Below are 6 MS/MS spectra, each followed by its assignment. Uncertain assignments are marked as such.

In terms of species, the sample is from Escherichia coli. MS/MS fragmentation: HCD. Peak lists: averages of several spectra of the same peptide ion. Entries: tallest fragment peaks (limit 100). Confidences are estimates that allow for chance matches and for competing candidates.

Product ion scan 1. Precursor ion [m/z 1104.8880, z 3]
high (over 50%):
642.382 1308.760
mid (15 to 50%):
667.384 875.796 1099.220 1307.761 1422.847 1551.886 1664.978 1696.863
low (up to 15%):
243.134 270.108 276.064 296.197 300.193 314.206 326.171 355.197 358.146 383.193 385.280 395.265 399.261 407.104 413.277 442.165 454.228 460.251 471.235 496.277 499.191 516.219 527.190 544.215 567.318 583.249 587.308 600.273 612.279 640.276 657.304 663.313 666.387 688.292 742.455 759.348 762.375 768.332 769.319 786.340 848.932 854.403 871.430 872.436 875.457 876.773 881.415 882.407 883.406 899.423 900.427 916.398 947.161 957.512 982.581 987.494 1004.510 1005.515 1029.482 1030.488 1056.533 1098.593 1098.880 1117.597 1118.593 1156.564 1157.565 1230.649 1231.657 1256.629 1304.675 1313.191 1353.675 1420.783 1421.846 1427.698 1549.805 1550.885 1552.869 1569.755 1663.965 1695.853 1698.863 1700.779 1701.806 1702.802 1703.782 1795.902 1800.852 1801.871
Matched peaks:
y4: 460.25
y10^2: 587.31
b6: 688.29
b7-NH3: 768.33
b8-NH3: 881.42
y16^2: 957.51
y8: 987.49
precursor-H2O^3: 1098.88
precursor-NH3^3: 1099.22
y10-NH3: 1156.56
y10-NH3 M+1: 1157.57
y22-NH3^2: 1304.68
y22^2: 1313.19
b23-H2O^2: 1353.68
b27^2: 1569.76
b14: 1698.86
Potential peptides:
1) FPNDVDPIETRDWLQAIESVIREEGVER, probability 0.90
Chemical formula: C145H226N40O49
Taxon: Escherichia coli

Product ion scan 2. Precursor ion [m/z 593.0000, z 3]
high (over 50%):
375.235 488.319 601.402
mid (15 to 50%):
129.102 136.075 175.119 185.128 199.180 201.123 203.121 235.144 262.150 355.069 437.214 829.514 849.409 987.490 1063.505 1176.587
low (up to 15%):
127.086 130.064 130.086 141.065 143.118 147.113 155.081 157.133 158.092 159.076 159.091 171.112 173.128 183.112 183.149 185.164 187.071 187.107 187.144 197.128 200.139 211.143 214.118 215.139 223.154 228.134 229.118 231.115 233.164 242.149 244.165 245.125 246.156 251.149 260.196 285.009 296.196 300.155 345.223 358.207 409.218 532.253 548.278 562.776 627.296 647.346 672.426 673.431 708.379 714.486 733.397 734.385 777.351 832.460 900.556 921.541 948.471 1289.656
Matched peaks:
y1-NH3: 158.09
a2: 159.08
internal-LS-CO: 173.13
y1: 175.12
internal-LS-H2O: 183.11
internal-PL-CO: 183.15
b2: 187.07
internal-LS: 201.12
internal-PL: 211.14
internal-LH-CO: 223.15
internal-DL: 229.12
y2-NH3: 245.13
internal-LH: 251.15
y2: 262.15
b3: 300.16
y3-NH3: 358.21
y3: 375.24
a4: 409.22
b4: 437.21
y4: 488.32
b10^2: 532.25
y5: 601.40
internal-PLSDVD: 627.30
b6: 647.35
y6: 714.49
b7: 734.39
y7: 829.51
b8: 849.41
b9: 948.47
b10: 1063.51
b11: 1176.59
Potential peptides:
1) GELHPLSDVDLLILSR, probability 0.99
Chemical formula: C79H133N21O25
Taxon: Escherichia coli

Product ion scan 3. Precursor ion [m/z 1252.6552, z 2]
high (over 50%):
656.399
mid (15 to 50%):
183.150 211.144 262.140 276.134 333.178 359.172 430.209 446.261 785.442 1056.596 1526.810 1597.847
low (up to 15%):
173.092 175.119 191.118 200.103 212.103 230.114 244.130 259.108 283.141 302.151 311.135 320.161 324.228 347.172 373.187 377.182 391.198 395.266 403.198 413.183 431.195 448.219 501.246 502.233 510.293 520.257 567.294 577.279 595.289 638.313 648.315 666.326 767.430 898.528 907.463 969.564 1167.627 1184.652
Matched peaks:
internal-TA: 173.09
internal-PI-CO: 183.15
internal-AQ: 200.10
internal-PI: 211.14
internal-QT-H2O: 212.10
internal-QT: 230.11
y2-H2O: 244.13
b2-NH3: 259.11
y2: 262.14
b2: 276.13
internal-TAF-H2O: 302.15
internal-TAF: 320.16
internal-PIL: 324.23
y3: 333.18
internal-FAQ: 347.17
b3-H2O: 359.17
b3: 377.18
internal-TAFA: 391.20
internal-PILA: 395.27
b4-H2O: 430.21
b4-NH3: 431.20
y4: 446.26
b4: 448.22
internal-PILAD: 510.29
a5: 567.29
b5-H2O: 577.28
b5: 595.29
b6-H2O: 648.32
y6: 656.40
b6: 666.33
y7-H2O: 767.43
y7: 785.44
y8: 898.53
b8: 907.46
y9: 969.56
y10: 1056.60
y11-NH3: 1167.63
y11: 1184.65
y14: 1526.81
y15: 1597.85
Potential peptides:
1) FQTAFAQLADNLQSALEPILADK, probability 0.99
Chemical formula: C113H178N28O36
Taxon: Escherichia coli

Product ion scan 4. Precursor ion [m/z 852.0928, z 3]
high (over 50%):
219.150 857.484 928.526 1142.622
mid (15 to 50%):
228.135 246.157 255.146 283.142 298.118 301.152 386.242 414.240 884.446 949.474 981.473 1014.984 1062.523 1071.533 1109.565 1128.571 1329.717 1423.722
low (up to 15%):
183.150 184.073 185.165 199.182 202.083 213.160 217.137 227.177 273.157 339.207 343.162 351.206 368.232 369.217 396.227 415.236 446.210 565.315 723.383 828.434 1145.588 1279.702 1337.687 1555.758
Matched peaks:
b3-H2O: 184.07
b3: 202.08
a4: 273.16
b4-H2O: 283.14
b4: 301.15
internal-ENV: 343.16
a5: 386.24
b5-H2O: 396.23
b5: 414.24
internal-MSNL: 446.21
y5: 565.32
y7: 723.38
y16^2: 884.45
y9: 981.47
y19-NH3^2: 1062.52
y10: 1109.57
y13: 1423.72
Potential peptides:
1) GGSVLIMENVMSNLKEESASGFVR, probability 0.90
Chemical formula: C108H180N30O37S2
Taxon: Escherichia coli

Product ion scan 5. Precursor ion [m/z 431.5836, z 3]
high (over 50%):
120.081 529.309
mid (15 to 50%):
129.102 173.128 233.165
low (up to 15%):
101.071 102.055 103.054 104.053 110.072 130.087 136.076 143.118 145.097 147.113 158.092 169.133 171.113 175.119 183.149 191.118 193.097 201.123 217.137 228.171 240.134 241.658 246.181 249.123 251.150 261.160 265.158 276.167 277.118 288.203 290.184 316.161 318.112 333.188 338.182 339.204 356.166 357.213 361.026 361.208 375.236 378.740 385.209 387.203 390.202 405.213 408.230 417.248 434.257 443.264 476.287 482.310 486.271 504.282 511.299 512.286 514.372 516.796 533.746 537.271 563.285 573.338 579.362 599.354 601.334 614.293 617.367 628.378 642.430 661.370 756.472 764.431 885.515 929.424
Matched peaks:
E immonium: 102.06
F immonium: 120.08
y1-NH3: 158.09
y1: 175.12
internal-KV: 228.17
a2: 233.17
internal-FE-CO: 249.12
b2: 261.16
y5^2: 265.16
y2: 276.17
internal-FE: 277.12
y3-NH3: 316.16
y3: 333.19
internal-EKV-H2O: 339.20
internal-EKV: 357.21
y7^2: 378.74
internal-FEK-H2O: 387.20
internal-LFE: 390.20
internal-FEK: 405.21
b3: 408.23
y8-H2O^2: 434.26
y8^2: 443.26
internal-FEKV: 504.28
y5-H2O: 511.30
y5-NH3: 512.29
y9^2: 516.80
y5: 529.31
b4: 537.27
y10^2: 573.34
y6: 628.38
y7: 756.47
b6: 764.43
y8: 885.52
Potential peptides:
1) FLFEKVPVGTR, probability 0.99
Chemical formula: C62H97N15O15
Taxon: Escherichia coli

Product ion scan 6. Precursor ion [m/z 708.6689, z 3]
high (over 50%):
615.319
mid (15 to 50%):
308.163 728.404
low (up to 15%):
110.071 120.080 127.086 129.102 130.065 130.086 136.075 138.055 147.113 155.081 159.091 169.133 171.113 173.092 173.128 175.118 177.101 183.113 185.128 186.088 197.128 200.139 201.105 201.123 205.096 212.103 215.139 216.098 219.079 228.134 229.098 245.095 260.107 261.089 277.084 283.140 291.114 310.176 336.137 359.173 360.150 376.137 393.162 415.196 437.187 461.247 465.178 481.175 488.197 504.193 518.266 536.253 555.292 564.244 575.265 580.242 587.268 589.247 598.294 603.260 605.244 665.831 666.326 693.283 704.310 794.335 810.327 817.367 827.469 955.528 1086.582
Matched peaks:
F immonium: 120.08
internal-PG-CO: 127.09
internal-PG: 155.08
y1: 175.12
a2: 177.10
internal-GGA: 186.09
internal-QV-CO: 200.14
b2: 205.10
internal-PGG: 212.10
internal-GAS: 216.10
internal-QV: 228.13
internal-PM[+15.9949]: 245.10
internal-MQ: 260.11
internal-ME: 261.09
internal-PGGA: 283.14
y7^2: 308.16
b3: 336.14
internal-MQV: 359.17
internal-PM[+15.9949]M: 376.14
a4: 437.19
y5: 461.25
b4: 465.18
internal-PM[+15.9949]MQ: 504.19
y6: 518.27
a5: 536.25
b5: 564.24
y7-NH3: 598.29
internal-PM[+15.9949]MQV: 603.26
y7: 615.32
y13^2: 665.83
y13^2 M+1: 666.33
b6: 693.28
y8: 728.40
b7: 794.34
y9: 827.47
y10: 955.53
Potential peptides:
1) GFMEVETPM[+15.9949]MQVIPGGASAR, probability 0.80
2) GFMEVETPMM[+15.9949]QVIPGGASAR, probability 0.20
The peaks do not settle the modification site.
Taxon: Escherichia coli